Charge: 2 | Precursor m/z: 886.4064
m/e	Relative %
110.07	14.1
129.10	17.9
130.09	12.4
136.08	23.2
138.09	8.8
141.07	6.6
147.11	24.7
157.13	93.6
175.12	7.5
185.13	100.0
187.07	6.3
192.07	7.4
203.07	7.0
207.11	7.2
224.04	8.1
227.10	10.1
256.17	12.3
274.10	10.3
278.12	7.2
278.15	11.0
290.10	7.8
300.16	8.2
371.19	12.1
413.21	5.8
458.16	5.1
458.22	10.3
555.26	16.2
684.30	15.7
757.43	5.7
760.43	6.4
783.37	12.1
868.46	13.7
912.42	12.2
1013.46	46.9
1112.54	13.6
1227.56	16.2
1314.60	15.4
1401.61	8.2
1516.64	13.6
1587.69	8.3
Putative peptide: ALADSSDVTEVENYMK (near certain)
Modifications: none
Theoretical neutral mass: 1770.7982 Da
Cleavages seen: 13 of 15
Source protein: Lipoteichoic acid synthase 2 (ltaS2, O34952)
Order not shown by the fragments: A1-L2, N13-Y14
Peaks accounted for:
  147.11 y1
  278.15 y2
  555.26 y4
  684.30 y5
  783.37 y6
  912.42 y7
  1013.46 y8
  1112.54 y9
  1227.56 y10
  1314.60 y11
  1401.61 y12
  1516.64 y13
  1587.69 y14
  185.13 b2
  256.17 b3
  371.19 b4
  458.22 b5
  129.10 y1-H2O
  130.09 y1-NH3
  157.13 a2
  187.07 internal AD
  203.07 internal DS
  274.10 internal ADS
  290.10 internal DSS
  300.16 internal LAD
  136.08 immonium Y

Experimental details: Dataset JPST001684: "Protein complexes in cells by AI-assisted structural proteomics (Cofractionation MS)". The sample originates from Bacillus subtilis subsp. subtilis str. 168. Recorded for this sample: strain: 168. The digesting enzyme was trypsin. Data were collected on Q Exactive.